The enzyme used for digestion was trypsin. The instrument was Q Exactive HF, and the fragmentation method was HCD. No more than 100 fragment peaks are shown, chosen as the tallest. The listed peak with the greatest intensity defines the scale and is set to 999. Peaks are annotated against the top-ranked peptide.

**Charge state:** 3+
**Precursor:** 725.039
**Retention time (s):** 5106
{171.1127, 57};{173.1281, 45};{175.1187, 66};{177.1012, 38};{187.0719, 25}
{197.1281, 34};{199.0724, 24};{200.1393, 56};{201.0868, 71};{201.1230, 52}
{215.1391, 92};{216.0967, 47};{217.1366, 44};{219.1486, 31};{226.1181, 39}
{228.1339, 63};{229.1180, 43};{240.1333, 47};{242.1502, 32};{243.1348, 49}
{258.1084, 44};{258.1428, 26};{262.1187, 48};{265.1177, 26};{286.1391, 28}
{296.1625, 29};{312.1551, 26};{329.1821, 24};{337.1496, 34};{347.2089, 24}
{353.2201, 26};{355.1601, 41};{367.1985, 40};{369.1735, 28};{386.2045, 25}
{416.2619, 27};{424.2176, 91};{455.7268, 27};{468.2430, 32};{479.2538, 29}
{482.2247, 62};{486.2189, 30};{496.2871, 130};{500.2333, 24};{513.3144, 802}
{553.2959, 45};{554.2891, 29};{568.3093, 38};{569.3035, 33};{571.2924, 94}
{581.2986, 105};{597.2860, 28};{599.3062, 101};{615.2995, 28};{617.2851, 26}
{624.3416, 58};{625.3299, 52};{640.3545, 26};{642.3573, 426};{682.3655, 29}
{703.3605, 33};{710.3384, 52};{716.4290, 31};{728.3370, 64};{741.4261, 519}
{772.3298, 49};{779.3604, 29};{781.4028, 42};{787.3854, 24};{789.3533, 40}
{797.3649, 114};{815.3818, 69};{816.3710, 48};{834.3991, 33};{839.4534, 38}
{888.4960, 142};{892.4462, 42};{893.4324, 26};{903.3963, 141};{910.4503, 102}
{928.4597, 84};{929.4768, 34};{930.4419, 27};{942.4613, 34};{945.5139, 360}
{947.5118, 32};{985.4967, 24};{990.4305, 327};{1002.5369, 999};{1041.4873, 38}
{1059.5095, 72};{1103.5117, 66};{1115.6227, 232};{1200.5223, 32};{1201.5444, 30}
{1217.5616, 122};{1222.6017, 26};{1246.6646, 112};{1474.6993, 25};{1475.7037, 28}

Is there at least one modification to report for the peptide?
Yes; dioxidation on W15.

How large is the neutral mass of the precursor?
Take the m/z, subtract 1.00728, multiply what remains by 3, and you get 2172.095 Da.

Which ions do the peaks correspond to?
367.1985	y3
424.2176	y4
571.2924	y5
789.3533	y6
903.3963	y7
990.4305	y8
1103.5117	y9
1217.5616	y10
1474.6993	y13
171.1127	b2
386.2045	b4
772.3298	y6-NH3
1200.5223	y10-NH3
369.1735	b4-NH3
568.3093	b6-H2O
569.3035	b6-NH3
682.3655	b7-NH3
839.4534	b9-H2O
1475.7037	y13 13C

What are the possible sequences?
GLNTSLLGTVNLSNW(+31.99)FGGYK, probability 90%

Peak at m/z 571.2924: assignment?
The peak at m/z 571.2924 belongs to y5, i.e. the last 5 residues (FGGYK), charge 1+.

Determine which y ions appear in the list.
y3, y4, y5, y6, y7, y8, y9, y10 and y13.

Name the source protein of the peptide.
Putative immunoreactive 43 kDa antigen PG32 (PBR_2501, D8DZE1), residues 92 to 111.

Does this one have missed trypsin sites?
The peptide contains none.